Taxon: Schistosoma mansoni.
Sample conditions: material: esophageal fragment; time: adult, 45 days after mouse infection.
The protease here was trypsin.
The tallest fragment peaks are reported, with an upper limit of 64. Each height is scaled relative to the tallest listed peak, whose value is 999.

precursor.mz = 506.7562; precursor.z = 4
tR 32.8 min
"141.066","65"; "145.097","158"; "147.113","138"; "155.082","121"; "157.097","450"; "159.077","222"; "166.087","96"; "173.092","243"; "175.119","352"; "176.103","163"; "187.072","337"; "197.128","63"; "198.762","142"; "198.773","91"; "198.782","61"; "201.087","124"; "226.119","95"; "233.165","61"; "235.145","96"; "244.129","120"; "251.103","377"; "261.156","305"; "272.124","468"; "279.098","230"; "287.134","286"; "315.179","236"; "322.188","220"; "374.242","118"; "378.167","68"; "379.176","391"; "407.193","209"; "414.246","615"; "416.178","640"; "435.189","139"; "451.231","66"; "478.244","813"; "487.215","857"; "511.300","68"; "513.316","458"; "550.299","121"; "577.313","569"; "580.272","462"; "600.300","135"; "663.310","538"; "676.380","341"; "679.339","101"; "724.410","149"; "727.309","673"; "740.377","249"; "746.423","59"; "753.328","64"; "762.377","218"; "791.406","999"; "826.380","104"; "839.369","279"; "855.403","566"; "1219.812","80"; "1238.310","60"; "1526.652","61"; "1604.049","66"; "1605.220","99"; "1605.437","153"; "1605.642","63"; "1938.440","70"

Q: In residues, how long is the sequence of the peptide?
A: Its length is 17 residues.

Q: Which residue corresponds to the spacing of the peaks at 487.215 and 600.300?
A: Measured gap 113.085 versus residue mass 113.084: a match to leucine or isoleucine (L/I).

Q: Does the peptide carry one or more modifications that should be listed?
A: Yes; carbamidomethylation on the N-terminus.

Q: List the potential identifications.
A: (cam)-TQEALQAEEDKVNHLNK
Assignment confidence: strong, 90%

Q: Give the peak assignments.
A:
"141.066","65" [unassigned]; "145.097","158" [unassigned]; "147.113","138" [y_1]; "155.082","121" [unassigned]; "157.097","450" [unassigned]; "159.077","222" [b_1]; "166.087","96" [unassigned]; "173.092","243" [unassigned]; "175.119","352" [unassigned]; "176.103","163" [unassigned]; "187.072","337" [unassigned]; "197.128","63" [unassigned]; "198.762","142" [unassigned]; "198.773","91" [unassigned]; "198.782","61" [unassigned]; "201.087","124" [unassigned]; "226.119","95" [unassigned]; "233.165","61" [unassigned]; "235.145","96" [unassigned]; "244.129","120" [y_2-NH3]; "251.103","377" [unassigned]; "261.156","305" [y_2]; "272.124","468" [unassigned]; "279.098","230" [unassigned]; "287.134","286" [b_2]; "315.179","236" [unassigned]; "322.188","220" [unassigned]; "374.242","118" [y_3]; "378.167","68" [unassigned]; "379.176","391" [unassigned]; "407.193","209" [unassigned]; "414.246","615" [unassigned]; "416.178","640" [b_3]; "435.189","139" [unassigned]; "451.231","66" [unassigned]; "478.244","813" [unassigned]; "487.215","857" [b_4]; "511.300","68" [y_4]; "513.316","458" [unassigned]; "550.299","121" [unassigned]; "577.313","569" [unassigned]; "580.272","462" [unassigned]; "600.300","135" [b_5]; "663.310","538" [unassigned]; "676.380","341" [unassigned]; "679.339","101" [unassigned]; "724.410","149" [y_6]; "727.309","673" [unassigned]; "740.377","249" [unassigned]; "746.423","59" [unassigned]; "753.328","64" [unassigned]; "762.377","218" [unassigned]; "791.406","999" [unassigned]; "826.380","104" [unassigned]; "839.369","279" [unassigned]; "855.403","566" [unassigned]; "1219.812","80" [unassigned]; "1238.310","60" [unassigned]; "1526.652","61" [unassigned]; "1604.049","66" [unassigned]; "1605.220","99" [unassigned]; "1605.437","153" [unassigned]; "1605.642","63" [unassigned]; "1938.440","70" [unassigned]

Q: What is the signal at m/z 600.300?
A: m/z 600.300, ion b_5, the first 5 residues (TQEAL), charge 1+.

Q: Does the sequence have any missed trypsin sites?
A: Cleavage did not occur after K11; the total is 1.